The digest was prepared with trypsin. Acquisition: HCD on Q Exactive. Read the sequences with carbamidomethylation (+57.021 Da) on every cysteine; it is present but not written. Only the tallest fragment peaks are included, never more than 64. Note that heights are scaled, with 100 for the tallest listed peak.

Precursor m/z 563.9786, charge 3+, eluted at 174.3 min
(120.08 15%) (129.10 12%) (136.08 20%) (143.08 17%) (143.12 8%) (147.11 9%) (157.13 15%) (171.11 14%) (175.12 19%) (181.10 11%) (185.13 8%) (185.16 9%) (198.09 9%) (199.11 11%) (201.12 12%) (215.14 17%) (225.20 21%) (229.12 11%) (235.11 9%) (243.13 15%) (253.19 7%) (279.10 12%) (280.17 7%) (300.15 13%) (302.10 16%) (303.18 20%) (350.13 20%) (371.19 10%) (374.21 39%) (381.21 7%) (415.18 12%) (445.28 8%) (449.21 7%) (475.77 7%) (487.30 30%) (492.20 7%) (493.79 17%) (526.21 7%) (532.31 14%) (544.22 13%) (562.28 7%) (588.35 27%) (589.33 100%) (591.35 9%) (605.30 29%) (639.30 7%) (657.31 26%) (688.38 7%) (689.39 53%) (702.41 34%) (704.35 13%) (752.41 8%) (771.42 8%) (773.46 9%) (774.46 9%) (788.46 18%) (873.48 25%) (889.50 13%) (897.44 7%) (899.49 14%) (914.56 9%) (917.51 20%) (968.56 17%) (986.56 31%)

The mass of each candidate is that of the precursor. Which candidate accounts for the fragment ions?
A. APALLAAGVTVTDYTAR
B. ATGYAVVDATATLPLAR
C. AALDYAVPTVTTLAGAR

The answer is C.

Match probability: 99%
Fragment annotation:
m/z 175.12: y1
m/z 303.18: y3
m/z 374.21: y4
m/z 487.30: y5
m/z 588.35: y6
m/z 689.39: y7
m/z 788.46: y8
m/z 889.50: y9
m/z 986.56: y10
m/z 493.79: y10++
m/z 143.08: b2
m/z 371.19: b4
m/z 968.56: y10-H2O
m/z 300.15: int ALD
m/z 350.13: int DYA
m/z 136.08: imm Y
Probable second peptide in the scan: IEDGELIGSALGSAGGLK (3+, m/z 562.97): y1 147.11, b2 243.13, b4 415.18, y5 445.28, y6 532.31, b5 544.22, y7 589.33, b6 657.31, y8 702.41, y9 773.46, y11 917.51